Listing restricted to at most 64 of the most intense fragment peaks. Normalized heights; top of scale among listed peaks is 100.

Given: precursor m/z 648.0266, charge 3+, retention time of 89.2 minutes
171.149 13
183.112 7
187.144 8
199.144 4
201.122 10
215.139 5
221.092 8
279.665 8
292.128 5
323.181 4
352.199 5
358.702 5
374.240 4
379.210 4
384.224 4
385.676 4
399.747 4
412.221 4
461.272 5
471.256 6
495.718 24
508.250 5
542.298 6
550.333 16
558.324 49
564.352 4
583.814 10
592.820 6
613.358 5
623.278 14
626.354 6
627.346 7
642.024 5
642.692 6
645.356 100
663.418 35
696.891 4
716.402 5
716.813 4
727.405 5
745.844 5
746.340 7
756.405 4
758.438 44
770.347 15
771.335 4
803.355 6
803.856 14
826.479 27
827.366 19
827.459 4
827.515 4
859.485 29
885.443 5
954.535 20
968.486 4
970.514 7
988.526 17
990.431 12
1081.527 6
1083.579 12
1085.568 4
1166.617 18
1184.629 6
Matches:
1. VVTHLLYQETISPSGGIK (99%)
Modified residues: none | Chemical formula: C88H144N22O27 | Precursor mass error: +0.4 ppm | Share of listed intensity explained: 68% | Bond coverage: 11 of 17
Peak identities:
m/z 171.149: a2
m/z 183.112: internal-VT-H2O
m/z 187.144: internal-TI-CO
m/z 199.144: b2
m/z 201.122: internal-VT
m/z 215.139: internal-TI
m/z 279.665: y6++
m/z 292.128: internal-YQ
m/z 323.181: y7++
m/z 352.199: internal-THL
m/z 374.240: y4
m/z 412.221: internal-PSGGI
m/z 461.272: y5
m/z 542.298: b9++
m/z 550.333: b5
m/z 558.324: y6
m/z 583.814: b10-H2O++
m/z 592.820: b10++
m/z 627.346: y7-H2O
m/z 642.024: prec-H2O+++
m/z 645.356: y7
m/z 663.418: b6
m/z 758.438: y8
m/z 826.479: b7
m/z 859.485: y9
m/z 954.535: b8
m/z 970.514: y10-H2O
m/z 988.526: y10
m/z 1083.579: b9
m/z 1166.617: b10-H2O
m/z 1184.629: b10

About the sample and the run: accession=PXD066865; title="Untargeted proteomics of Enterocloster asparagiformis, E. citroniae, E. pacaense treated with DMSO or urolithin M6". Experimental condition: material: cell lysate; treatment: vehicle (DMSO); time: 4 h. Digest: trypsin. Data were collected on Orbitrap Fusion.